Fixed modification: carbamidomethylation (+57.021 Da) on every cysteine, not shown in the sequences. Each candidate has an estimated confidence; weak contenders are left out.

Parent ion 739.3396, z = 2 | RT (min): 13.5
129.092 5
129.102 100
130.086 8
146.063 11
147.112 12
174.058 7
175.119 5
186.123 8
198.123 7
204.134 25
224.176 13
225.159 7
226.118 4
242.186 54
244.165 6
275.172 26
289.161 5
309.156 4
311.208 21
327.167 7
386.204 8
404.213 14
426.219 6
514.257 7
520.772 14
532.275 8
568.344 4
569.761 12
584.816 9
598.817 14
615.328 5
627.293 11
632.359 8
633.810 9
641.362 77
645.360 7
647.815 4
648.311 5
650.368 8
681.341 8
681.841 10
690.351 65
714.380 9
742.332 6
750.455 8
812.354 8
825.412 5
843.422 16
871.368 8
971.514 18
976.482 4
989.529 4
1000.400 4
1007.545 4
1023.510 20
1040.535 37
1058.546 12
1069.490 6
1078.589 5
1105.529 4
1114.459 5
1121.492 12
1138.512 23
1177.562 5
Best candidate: LKS(ph)KES(ph)LQEAGK, 0.99
Modified residues: phosphorylation on S3 and phosphorylation on S6 | Elemental formula: C56H102N16O26P2 | Backbone bonds with an ion: 9 of 11 | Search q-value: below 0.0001 | Observed mass: 1476.665 Da
Peaks accounted for:
129.092 5 ?
129.102 100 y1-H2O
130.086 8 y1-NH3
146.063 11 ?
147.112 12 y1
174.058 7 ?
175.119 5 ?
186.123 8 y2-H2O
198.123 7 ?
204.134 25 y2
224.176 13 b2-H2O
225.159 7 b2-NH3
226.118 4 ?
242.186 54 b2
244.165 6 ?
275.172 26 y3
289.161 5 ?
309.156 4 ?
311.208 21 b3-H3PO4
327.167 7 ?
386.204 8 y4-H2O
404.213 14 y4
426.219 6 ?
514.257 7 y5-H2O
520.772 14 ?
532.275 8 y5
568.344 4 b5-H3PO4
569.761 12 y10-H3PO4 2+
584.816 9 ?
598.817 14 ?
615.328 5 ?
627.293 11 ?
632.359 8 ?
633.810 9 y11-H3PO4 2+
641.362 77 ?
645.360 7 y6
647.815 4 ?
648.311 5 b5-H2O
650.368 8 ?
681.341 8 ?
681.841 10 ?
690.351 65 prec-H3PO4 2+
714.380 9 y7-H3PO4
742.332 6 ?
750.455 8 ?
812.354 8 y7
825.412 5 ?
843.422 16 y8-H3PO4
871.368 8 ?
971.514 18 y9-H3PO4
976.482 4 b8-H3PO4
989.529 4 ?
1000.400 4 ?
1007.545 4 ?
1023.510 20 ?
1040.535 37 ?
1058.546 12 ?
1069.490 6 y9
1078.589 5 ?
1105.529 4 b9-H3PO4
1114.459 5 ?
1121.492 12 ?
1138.512 23 y10-H3PO4
1177.562 5 ?

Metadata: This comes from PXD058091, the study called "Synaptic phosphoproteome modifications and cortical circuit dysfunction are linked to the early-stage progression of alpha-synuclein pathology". Biological source: Mus musculus. Digested with trypsin. Acquired on Orbitrap Fusion Lumos with HCD.